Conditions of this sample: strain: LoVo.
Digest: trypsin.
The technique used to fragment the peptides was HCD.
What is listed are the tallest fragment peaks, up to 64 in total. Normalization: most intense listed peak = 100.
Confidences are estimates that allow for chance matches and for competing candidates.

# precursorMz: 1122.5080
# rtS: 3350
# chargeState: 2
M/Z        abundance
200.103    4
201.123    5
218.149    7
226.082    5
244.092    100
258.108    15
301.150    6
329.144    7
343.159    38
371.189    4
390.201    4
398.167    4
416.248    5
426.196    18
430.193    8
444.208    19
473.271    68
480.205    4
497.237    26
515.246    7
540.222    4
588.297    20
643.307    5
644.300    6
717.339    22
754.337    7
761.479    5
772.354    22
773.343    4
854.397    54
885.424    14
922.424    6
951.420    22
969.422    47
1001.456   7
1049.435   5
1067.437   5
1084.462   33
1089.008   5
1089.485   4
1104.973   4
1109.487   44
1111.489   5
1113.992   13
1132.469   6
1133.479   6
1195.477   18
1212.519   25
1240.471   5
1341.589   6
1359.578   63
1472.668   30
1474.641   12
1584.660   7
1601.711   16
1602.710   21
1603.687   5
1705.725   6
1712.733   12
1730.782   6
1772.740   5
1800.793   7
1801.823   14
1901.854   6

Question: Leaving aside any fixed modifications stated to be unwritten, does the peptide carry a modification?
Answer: Affirmative: deamidation on N12.

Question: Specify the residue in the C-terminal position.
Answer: K (lysine).

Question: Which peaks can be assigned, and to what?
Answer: b2 = 244.092, y5 = 473.271, y12 = 1359.578, y8 = 854.397, y9 = 969.422, b3 = 343.159, y10 = 1084.462, y13 = 1472.668, b5-H2O = 497.237, y11 = 1212.519, y7 = 717.339, b7 = 772.354, y17++ = 951.420, y14 M+1 = 1602.710, y6 = 588.297, b4 = 444.208, y11-NH3 = 1195.477, b4-H2O = 426.196, y14 = 1601.711, int. QE = 258.108, b8 = 885.424, precursor-NH3++ = 1113.992, y15-NH3 = 1712.733, int. TAQE = 430.193, b5 = 515.246, b7-H2O = 754.337, y14-NH3 = 1584.660, y2 = 218.149, y16 = 1800.793, int. AQE = 329.144, y17 = 1901.854, int. TAQ = 301.150, y12-H2O = 1341.589, b6 = 643.307, y4 = 416.248, b2-H2O = 226.082, y2-NH3 = 201.123, y10-NH3 = 1067.437, b19++ = 1049.435, int. QEI = 371.189, int. EIF = 390.201, int. AQ = 200.103

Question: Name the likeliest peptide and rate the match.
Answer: DQVTAQEIFQDN[Deamidated]HEDGPTAK
Match probability: 0.99

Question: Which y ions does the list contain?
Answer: y2, y4, y5, y6, y7, y8, y9, y10, y11, y12, y13, y14, y16 and y17.

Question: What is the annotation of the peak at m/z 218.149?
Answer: That peak, m/z 218.149, is y2: the last 2 residues (AK), charge 1+.